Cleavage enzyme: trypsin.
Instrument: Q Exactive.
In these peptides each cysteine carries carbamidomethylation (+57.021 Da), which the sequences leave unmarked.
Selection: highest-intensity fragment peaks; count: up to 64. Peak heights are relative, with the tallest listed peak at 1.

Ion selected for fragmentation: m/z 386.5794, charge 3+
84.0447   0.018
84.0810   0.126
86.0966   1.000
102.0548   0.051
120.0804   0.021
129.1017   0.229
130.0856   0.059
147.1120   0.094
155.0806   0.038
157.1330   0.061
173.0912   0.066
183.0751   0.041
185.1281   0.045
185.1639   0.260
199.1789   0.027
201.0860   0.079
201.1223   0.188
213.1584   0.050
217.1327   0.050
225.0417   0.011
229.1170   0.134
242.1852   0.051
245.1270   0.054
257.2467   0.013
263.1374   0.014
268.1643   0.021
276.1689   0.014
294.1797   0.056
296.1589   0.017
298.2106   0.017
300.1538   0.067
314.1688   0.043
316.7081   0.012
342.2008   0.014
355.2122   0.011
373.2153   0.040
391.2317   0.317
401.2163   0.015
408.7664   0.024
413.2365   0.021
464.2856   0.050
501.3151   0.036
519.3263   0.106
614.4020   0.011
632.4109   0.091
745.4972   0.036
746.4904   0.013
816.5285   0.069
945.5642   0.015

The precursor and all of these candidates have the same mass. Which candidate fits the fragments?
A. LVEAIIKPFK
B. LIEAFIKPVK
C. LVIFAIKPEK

LVEAIIKPFK, listed as A.

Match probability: 0.99
Interpreted peaks:
- E-H2O immonium, 84.04
- K-NH3 immonium, 84.08
- L/I immonium, 86.10
- E immonium, 102.05
- F immonium, 120.08
- y1-H2O, 129.10
- y1-NH3, 130.09
- y1, 147.11
- AI-CO internal, 157.13
- EA-CO internal, 173.09
- EA-H2O internal, 183.08
- AI internal, 185.13
- a2, 185.16
- EA internal, 201.09
- VE-CO internal, 201.12
- b2, 213.16
- PF-CO internal, 217.13
- VE internal, 229.12
- IK internal, 242.19
- PF internal, 245.13
- y2-H2O, 276.17
- y2, 294.18
- EAI-H2O internal, 296.16
- AII internal, 298.21
- VEA internal, 300.15
- EAI internal, 314.17
- y5^2, 316.71
- b3, 342.20
- y3, 391.23
- y7^2, 408.77
- b4, 413.24
- y8-H2O^2, 464.29
- y4-H2O, 501.32
- y4, 519.33
- y5, 632.41
- y6, 745.50
- y7, 816.53
- y8, 945.56